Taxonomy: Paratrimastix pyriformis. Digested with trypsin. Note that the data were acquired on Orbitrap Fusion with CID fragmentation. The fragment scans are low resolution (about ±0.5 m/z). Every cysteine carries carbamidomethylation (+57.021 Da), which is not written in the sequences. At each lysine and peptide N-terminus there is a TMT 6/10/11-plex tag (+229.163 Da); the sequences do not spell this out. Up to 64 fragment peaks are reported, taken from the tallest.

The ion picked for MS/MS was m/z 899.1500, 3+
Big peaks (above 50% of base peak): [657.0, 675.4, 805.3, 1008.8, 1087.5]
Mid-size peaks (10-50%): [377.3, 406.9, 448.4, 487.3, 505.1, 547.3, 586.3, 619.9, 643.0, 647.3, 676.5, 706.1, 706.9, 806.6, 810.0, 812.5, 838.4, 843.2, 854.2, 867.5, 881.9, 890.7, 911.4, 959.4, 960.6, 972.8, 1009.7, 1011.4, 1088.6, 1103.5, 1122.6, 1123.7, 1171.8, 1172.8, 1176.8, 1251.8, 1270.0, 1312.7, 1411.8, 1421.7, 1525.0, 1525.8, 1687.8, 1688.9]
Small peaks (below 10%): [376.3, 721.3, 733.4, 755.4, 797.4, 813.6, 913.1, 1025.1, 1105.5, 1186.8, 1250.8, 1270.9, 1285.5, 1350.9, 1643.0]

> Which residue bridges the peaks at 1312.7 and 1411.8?
gap=99.1; residue=valine (V); residue mass=99.1

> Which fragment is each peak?
  376.3 y1 +K
  675.4 y4 +GLE
  812.5 y5 +H
  406.9 y5++
  911.4 y6 +V
  1008.8 y7 +P
  1171.8 y8 +Y
  586.3 y8++
  643.0 y9++ +I
  721.3 y11++ +GV
  805.3 y13++ +PA
  1025.1 y17++
  1105.5 y18++ +C
  487.3 b2 +AW
  647.3 b3 +C
  1087.5 b7
  1312.7 b10 +PAG
  657.0 b10++
  1411.8 b11 +V
  1525.0 b12 +I
  1687.8 b13 +Y
  1011.4 b16++ +PVH
  676.5 y4 iso1
  813.6 y5 iso1
  1009.7 y7 iso1
  1088.6 b7 iso1
  1172.8 y8 iso1
  1525.8 b12 iso1

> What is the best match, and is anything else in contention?
AWCPVEDPAGVIYPVHGLEK
Estimated confidence: very strong

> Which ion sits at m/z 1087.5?
The signal at m/z 1087.5 corresponds to b7, namely the first 7 residues (AWCPVED), charge 1+.

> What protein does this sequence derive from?
P2X purinoceptor 5 (PAPYR_4715, A0ABQ8UMA4), residues 184 to 203.

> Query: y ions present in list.
y1, y4, y5, y6, y7, y8, y9, y11, y13, y17 and y18.

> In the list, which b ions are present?
b2, b3, b7, b10, b11, b12, b13 and b16.